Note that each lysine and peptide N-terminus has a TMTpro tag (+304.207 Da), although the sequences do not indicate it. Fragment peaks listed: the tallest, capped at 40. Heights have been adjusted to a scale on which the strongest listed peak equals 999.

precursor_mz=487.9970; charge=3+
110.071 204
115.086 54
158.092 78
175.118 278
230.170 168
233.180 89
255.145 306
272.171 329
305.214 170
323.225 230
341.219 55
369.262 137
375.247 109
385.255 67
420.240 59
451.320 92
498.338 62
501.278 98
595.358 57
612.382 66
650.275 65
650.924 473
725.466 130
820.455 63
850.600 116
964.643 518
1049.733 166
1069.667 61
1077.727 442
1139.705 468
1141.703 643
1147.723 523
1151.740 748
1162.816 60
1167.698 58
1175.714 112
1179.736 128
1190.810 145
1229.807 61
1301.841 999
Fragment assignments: {"158.092": "y1-NH3", "175.118": "y1", "255.145": "y2-NH3", "272.171": "y2", "305.214": "intact tag", "341.219": "internal LNL", "369.262": "b1++", "385.255": "y3", "498.338": "y4", "595.358": "y5-NH3", "612.382": "y5", "725.466": "y6", "850.600": "b2", "964.643": "b3", "1049.733": "a4", "1077.727": "b4", "1162.816": "a5", "1190.810": "b5"}
Candidates: {"KLNLIPR": "99%"}
Mods: only the fixed ones
Formula: C55[13C]14H122N14[15N]4O15
Calculated mass: 1460.9688 Da
Precursor error: +0.2 ppm
Share of listed intensity explained: 37%
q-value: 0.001
Species: Mus musculus
Residues the ladder does not order: none

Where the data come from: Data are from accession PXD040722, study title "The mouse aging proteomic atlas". The sample was obtained from Mus musculus. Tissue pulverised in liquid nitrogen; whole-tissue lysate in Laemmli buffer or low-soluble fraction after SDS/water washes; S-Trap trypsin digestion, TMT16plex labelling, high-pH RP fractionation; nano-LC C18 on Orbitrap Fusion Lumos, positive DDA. Conditions of this sample: strain: C57BL/6J; genotype: wild type; mixed in run: ages 6, 15, 24 and 30 months. The digest was prepared with trypsin. The instrument was Orbitrap Fusion Lumos.